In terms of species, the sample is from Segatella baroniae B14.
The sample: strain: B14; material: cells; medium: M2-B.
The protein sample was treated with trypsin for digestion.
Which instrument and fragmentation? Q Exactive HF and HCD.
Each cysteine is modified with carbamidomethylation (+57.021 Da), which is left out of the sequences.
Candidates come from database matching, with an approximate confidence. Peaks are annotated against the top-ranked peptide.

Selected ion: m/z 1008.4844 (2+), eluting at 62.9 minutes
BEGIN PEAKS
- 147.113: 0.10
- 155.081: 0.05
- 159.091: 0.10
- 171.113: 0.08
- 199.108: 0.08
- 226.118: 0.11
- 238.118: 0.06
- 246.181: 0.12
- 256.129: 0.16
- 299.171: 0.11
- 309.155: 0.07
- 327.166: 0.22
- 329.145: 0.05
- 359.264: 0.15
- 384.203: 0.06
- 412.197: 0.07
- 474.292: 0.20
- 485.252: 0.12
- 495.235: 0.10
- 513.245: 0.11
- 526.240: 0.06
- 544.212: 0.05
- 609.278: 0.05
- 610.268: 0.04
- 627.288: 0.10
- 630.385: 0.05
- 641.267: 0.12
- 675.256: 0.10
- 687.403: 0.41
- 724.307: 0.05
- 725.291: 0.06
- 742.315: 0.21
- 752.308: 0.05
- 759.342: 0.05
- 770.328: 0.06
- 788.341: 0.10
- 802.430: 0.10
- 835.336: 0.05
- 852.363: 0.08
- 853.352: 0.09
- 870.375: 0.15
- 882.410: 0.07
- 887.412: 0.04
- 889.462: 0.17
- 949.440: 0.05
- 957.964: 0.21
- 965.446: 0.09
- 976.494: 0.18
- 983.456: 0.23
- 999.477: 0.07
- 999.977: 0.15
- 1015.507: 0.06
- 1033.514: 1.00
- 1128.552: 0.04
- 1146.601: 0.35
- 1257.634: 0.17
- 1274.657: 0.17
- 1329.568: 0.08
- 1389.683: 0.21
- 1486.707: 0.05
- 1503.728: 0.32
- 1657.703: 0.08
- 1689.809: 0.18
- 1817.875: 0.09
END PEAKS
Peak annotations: 147.113 [y1], 246.181 [y2], 359.264 [y3], 474.292 [y4], 630.385 [y6], 687.403 [y7], 802.430 [y8], 889.462 [y9], 976.494 [y10], 1033.514 [y11], 1146.601 [y12], 1274.657 [y13], 1389.683 [y14], 1503.728 [y15], 1689.809 [y16], 1817.875 [y18], 957.964 [y19++], 199.108 [b2], 256.129 [b3], 327.166 [b4], 513.245 [b5], 627.288 [b6], 742.315 [b7], 870.375 [b8], 983.456 [b9], 1329.568 [b13], 1657.703 [b17], 1015.507 [y11-H2O], 1257.634 [y13-NH3], 1486.707 [y15-NH3], 949.440 [y19-NH3++], 238.118 [b3-H2O], 309.155 [b4-H2O], 495.235 [b5-H2O], 609.278 [b6-H2O], 724.307 [b7-H2O], 725.291 [b7-NH3], 852.363 [b8-H2O], 853.352 [b8-NH3], 965.446 [b9-H2O], 171.113 [a2], 299.171 [a4], 485.252 [a5], 999.477 [prec-H2O++], 999.977 [prec-NH3++], 155.081 [int(PG)], 226.118 [int(PGA)], 329.145 [int(DGGV)], 412.197 [int(PGAW)], 526.240 [int(PGAWN)], 544.212 [int(WNDQ)], 641.267 [int(PGAWND)], 159.091 [imm W]
First choice: TPGAWNDQIGSSDGGVDLVK (prob. 0.99)
Elemental formula: C86H134N24O32
Calculated mass: 2014.9596 Da
Precursor mass error: -2.7 ppm
Share of listed intensity explained: 92%
Cleavages seen: 18 of 19
From protein: Outer membrane protein (PBR_0330, D8DXY1)
Residues: 233-252
Protein's organism: Segatella baroniae
Measured neutral mass: 2014.954 Da
Order taken from the database: G15-V16